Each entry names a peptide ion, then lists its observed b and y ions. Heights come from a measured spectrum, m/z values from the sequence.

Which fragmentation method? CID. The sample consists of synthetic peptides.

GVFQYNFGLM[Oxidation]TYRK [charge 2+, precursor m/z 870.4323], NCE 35
303.214	6	y2
304.166	5	b3
432.224	6	b4
466.277	9	y3
567.325	31	y4
573.292	1	y9++
595.287	10	b5
654.824	12	y10++
714.360	21	y5
718.853	23	y11++
792.387	100	y12++
797.380	8	b13++
827.444	11	y6
841.922	3	y13++
856.399	11	b7
884.466	41	y7
913.420	2	b8
1026.504	6	b9
1031.534	35	y8
1145.577	53	y9
1173.540	5	b10
1274.587	3	b11
1308.641	38	y10
1436.699	6	y11
1437.651	8	b12
1583.767	3	y12
1593.752	4	b13

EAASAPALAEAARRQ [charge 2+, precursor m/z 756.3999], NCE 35
272.124	1	b3
303.178	2	y2
359.156	1	b4
401.220	1	y7++
430.193	2	b5
457.762	1	y8++
459.279	1	y3
493.281	1	y9++
527.246	1	b6
530.316	1	y4
541.807	11	y10++
577.325	6	y11++
598.283	1	b7
601.353	12	y5
605.315	1	b13++
620.841	7	y12++
683.365	64	b14++
691.879	100	y14++
711.367	3	b8
730.395	4	y6
782.404	1	b9
801.433	2	y7
911.447	2	b10
914.517	1	y8
982.484	1	b11
985.554	1	y9
1053.521	1	b12
1082.607	6	y10
1153.644	1	y11
1209.622	3	b13
1240.676	1	y12
1311.713	1	y13
1365.723	1	b14

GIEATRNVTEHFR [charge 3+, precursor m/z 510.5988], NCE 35
171.113	6	b2
175.119	1	y1
230.127	1	y3++
294.648	1	y4++
300.155	2	b3
322.187	2	y2
345.172	3	y5++
371.193	1	b4
371.696	1	b7++
394.706	1	y6++
421.230	2	b8++
451.728	1	y7++
459.246	5	y3
471.754	3	b9++
529.778	3	y8++
536.275	1	b10++
580.302	10	y9++
588.289	8	y4
604.805	1	b11++
615.821	32	y10++
628.341	1	b6
678.339	1	b12++
680.342	100	y11++
689.337	12	y5
736.884	1	y12++
742.384	3	b7
788.405	1	y6
841.453	2	b8
902.448	1	y7
942.500	1	b9
1071.543	1	b10
1230.634	1	y10

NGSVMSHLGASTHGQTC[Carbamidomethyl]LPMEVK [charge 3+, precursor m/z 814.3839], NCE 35
246.181	4	y2
253.636	1	y4++
259.104	2	b3
302.162	1	y5++
357.155	1	b7++
358.172	6	b4
375.224	2	y3
413.697	1	b8++
438.720	1	y7++
442.208	1	b9++
477.727	1	b10++
489.213	2	b5
489.243	2	y8++
506.264	1	y4
521.243	1	b11++
553.273	1	y9++
571.767	1	b12++
576.245	1	b6
581.783	1	y10++
603.317	24	y5
640.296	7	b13++
650.313	14	y11++
668.807	7	b14++
700.837	2	y12++
713.304	6	b7
716.401	4	y6
732.836	17	b15++
744.353	11	y13++
779.871	16	y14++
783.360	13	b16++
808.382	3	y15++
826.388	10	b8
863.375	9	b17++
864.924	30	y16++
876.432	9	y7
883.409	3	b9
919.917	37	b18++
933.453	36	y17++
954.446	6	b10
968.444	5	b19++
977.479	92	y8
1033.964	14	b20++
1041.478	3	b11
1042.490	100	y19++
1092.024	41	y20++
1098.485	53	b21++
1105.538	6	y9
1142.526	4	b12
1162.559	26	y10
1279.585	1	b13
1299.618	2	y11
1336.606	1	b14
1400.666	1	y12
1464.665	1	b15
1487.698	1	y13
1558.735	1	y14
1615.757	1	y15
1725.743	1	b17
1728.841	1	y16
1838.827	1	b18

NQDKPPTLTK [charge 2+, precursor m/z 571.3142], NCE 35
243.109	16	b2
248.160	8	y2
280.176	1	y5++
292.145	1	b5++
328.703	3	y6++
358.136	22	b3
361.245	2	y3
391.196	1	b7++
392.750	3	y7++
450.263	3	y8++
462.292	3	y4
486.231	17	b4
498.261	5	b9++
514.293	9	y9++
559.345	6	y5
583.283	4	b5
656.398	100	y6
680.336	1	b6
781.384	2	b7
784.493	22	y7
894.468	9	b8
899.520	40	y8
995.516	15	b9
1027.578	2	y9

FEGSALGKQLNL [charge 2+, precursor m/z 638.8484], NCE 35
246.145	22	y2
277.118	22	b2
334.140	10	b3
359.229	8	y3
393.248	2	y7++
421.172	9	b4
472.282	2	y9++
487.287	7	y4
492.209	17	b5
500.793	6	y10++
516.280	17	b10++
565.314	22	y11++
573.301	100	b11++
605.293	50	b6
615.382	23	y5
662.314	6	b7
672.404	99	y6
785.488	43	y7
790.409	11	b8
856.525	16	y8
918.468	19	b9
943.557	8	y9
1000.579	34	y10
1031.552	65	b10
1129.621	2	y11
1145.595	2	b11

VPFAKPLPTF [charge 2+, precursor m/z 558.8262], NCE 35
166.086	1	y1
197.128	4	b2
267.134	1	y2
320.694	1	b6++
344.197	2	b3
364.187	11	y3
377.237	1	b7++
387.231	1	y7++
415.234	2	b4
425.763	2	b8++
460.766	4	y8++
476.287	10	b9++
477.271	1	y4
509.292	100	y9++
543.329	3	b5
574.324	3	y5
640.382	1	b6
702.419	5	y6
753.466	13	b7
773.456	9	y7
850.519	1	b8
920.524	20	y8
951.566	2	b9
1017.577	2	y9